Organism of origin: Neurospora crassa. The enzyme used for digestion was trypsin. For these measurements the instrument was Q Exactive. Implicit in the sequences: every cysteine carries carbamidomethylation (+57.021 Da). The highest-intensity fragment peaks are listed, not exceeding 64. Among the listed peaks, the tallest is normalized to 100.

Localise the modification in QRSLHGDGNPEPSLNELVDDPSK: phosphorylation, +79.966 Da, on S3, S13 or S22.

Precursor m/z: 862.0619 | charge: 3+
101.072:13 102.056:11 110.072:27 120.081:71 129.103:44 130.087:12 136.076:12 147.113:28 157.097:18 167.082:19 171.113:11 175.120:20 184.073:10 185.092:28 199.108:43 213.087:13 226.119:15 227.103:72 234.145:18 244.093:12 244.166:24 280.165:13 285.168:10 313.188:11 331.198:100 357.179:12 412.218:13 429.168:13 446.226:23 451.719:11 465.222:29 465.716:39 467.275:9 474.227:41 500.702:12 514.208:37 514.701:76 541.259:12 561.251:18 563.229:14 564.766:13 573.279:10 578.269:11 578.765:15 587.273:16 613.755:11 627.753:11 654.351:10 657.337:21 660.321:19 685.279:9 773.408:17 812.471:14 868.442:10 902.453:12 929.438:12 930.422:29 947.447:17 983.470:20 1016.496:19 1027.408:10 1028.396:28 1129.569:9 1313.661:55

The observation of y12++ at 657.337 and y12+ at 1313.661 is consistent with S3 and inconsistent with S13. Checked against y3+ at 331.198, y4+ at 446.226 and y12+ at 1313.661: S3 fits, no fit for S22. So it is S3: QRS[Phospho]LHGDGNPEPSLNELVDDPSK.

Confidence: very strong
Interpreted peaks:
331.20: y3+
514.70: b9-NH3++
227.10: PE internal
1313.66: y12+
129.10: y1-H2O+
199.11: PE-CO internal
474.23: b9-H3PO4++
514.21: b9-H2O++
185.09: PS internal
147.11: y1+
1028.40: b9-NH3+
110.07: imm(H)
446.23: y4+
657.34: y12++
1016.50: y9+
660.32: y6+
167.08: PS-H2O internal
561.25: y5+
234.15: y2+
157.10: y3-H2O++
773.41: y7+
947.45: b9-H3PO4+
587.27: b11-H3PO4++
563.23: b10-NH3++
213.09: DP internal
101.07: a1+
429.17: b7-NH3++
412.22: PSLN internal
541.26: PSLNE internal
357.18: LNE internal
244.09: NE internal
130.09: y1-NH3+
902.45: y8+
102.06: imm(E)
313.19: y3-H2O+
627.75: b11-NH3++
1027.41: b9-H2O+
654.35: PSLNEL internal
285.17: b2+
467.28: b4-H3PO4+
685.28: b5-NH3+
1129.57: y10+